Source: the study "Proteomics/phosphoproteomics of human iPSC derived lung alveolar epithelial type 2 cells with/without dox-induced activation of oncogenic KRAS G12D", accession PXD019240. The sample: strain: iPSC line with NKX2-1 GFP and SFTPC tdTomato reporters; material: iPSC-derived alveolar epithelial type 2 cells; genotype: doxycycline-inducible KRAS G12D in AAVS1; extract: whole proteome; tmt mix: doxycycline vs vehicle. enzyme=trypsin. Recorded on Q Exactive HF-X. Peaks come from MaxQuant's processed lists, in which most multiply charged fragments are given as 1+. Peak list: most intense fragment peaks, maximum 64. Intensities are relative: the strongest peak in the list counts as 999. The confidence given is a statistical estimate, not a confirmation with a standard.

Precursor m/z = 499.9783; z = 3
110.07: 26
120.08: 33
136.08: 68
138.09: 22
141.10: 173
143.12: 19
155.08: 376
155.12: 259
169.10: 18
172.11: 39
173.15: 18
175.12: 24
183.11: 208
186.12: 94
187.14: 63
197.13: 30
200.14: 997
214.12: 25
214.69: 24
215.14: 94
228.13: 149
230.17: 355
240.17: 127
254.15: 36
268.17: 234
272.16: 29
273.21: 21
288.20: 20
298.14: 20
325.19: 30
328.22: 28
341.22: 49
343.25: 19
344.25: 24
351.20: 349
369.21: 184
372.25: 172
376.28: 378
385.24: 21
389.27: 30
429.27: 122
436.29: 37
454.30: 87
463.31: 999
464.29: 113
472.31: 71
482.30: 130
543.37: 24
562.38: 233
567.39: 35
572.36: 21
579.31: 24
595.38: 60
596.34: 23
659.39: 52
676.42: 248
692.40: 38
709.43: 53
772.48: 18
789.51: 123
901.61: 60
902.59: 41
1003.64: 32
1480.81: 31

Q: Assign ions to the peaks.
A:
- 376.28: y(1) +K(tmt)
- 463.31: y(2) +S
- 562.38: y(3) +V
- 676.42: y(4) +N
- 789.51: y(5) +L
- 902.59: y(6) +L
- 1003.64: y(7) +T
- 228.13: b(2) +NI
- 325.19: b(3) +P
- 596.34: b(6) +GIT
- 709.43: b(7) +L
- 659.39: y(4)-NH3
- 772.48: y(5)-NH3
- 579.31: b(6)-NH3
- 692.40: b(7)-NH3
- 200.14: a(2)
- 155.08: int. PG
- 186.12: int. NV-CO
- 187.14: int. IT-CO
- 197.13: int. IT-H2O
- 214.12: int. NV
- 215.14: int. IT
- 254.15: int. GIT-H2O
- 268.17: int. IPG
- 272.16: int. GIT
- 328.22: int. ITL
- 341.22: int. LLN
- 369.21: int. PGIT
- 385.24: int. GITL
- 482.30: int. PGITL
- 595.38: int. PGITLL
- 230.17: intact tag

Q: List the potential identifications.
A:
1) NIPGITLLNVSK(tmt)	99%

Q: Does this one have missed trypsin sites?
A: No.